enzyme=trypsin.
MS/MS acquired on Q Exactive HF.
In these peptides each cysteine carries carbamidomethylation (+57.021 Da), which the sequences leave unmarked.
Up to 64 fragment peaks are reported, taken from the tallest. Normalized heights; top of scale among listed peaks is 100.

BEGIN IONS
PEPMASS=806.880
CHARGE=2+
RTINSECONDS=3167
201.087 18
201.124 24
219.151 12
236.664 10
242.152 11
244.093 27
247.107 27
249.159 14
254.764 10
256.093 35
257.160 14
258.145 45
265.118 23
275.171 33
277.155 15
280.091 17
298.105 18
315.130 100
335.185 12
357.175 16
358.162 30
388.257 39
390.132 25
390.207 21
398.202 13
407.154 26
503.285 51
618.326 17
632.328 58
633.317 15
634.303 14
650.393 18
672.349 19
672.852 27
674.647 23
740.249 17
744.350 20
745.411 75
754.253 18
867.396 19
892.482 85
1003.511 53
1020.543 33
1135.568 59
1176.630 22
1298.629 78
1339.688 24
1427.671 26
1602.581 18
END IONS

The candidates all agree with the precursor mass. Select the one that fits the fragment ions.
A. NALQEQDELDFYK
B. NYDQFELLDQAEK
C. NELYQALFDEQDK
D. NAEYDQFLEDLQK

D, peptide NAEYDQFLEDLQK.

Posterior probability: 99%
Fragment matches: 315.130 = b(3)+ | 892.482 = y(7)+ | 1298.629 = y(10)+ | 745.411 = y(6)+ | 1135.568 = y(9)+ | 632.328 = y(5)+ | 1003.511 = y(8)-NH3+ | 503.285 = y(4)+ | 258.145 = y(2)-NH3+ | 388.257 = y(3)+ | 1020.543 = y(8)+ | 275.171 = y(2)+ | 358.162 = internal LED | 244.093 = internal DQ | 1427.671 = y(11)+ | 298.105 = b(3)-NH3+ | 201.087 = internal AE | 257.160 = y(2)-H2O+ | 242.152 = internal LQ